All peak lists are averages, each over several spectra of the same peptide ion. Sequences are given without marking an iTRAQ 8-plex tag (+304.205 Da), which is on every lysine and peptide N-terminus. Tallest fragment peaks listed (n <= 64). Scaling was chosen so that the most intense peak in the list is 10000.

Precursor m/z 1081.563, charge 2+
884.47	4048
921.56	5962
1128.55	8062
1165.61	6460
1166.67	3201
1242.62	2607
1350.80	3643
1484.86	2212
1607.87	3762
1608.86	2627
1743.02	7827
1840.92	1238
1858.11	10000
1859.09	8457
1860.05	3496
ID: SYEEALMILELMPYR
Confidence: 90%
Elemental formula: C91[13C]7H156N21[15N]O28S2
Monoisotopic mass: 2161.1106 Da
Backbone bonds with an ion: 5 of 14
Protein match: Large ribosomal subunit protein uL22c (rpl22, P56795)
Location: 38-52
Organism: Arabidopsis thaliana
Order taken from the database: S1-Y2, E3-A5, L9-R15
Fragment matches:
884.47	4048 [b5]
921.56	5962 [y7]
1128.55	8062 [b7]
1165.61	6460 [y9]
1166.67	3201 [y9 isotope]
1242.62	2607 [?]
1350.80	3643 [?]
1484.86	2212 [?]
1607.87	3762 [y13]
1608.86	2627 [y13 isotope]
1743.02	7827 [?]
1840.92	1238 [?]
1858.11	10000 [?]
1859.09	8457 [?]
1860.05	3496 [?]

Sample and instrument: Sample organism: Arabidopsis thaliana. Fragmented by CID. Expect fragment mass errors of up to 0.5 m/z.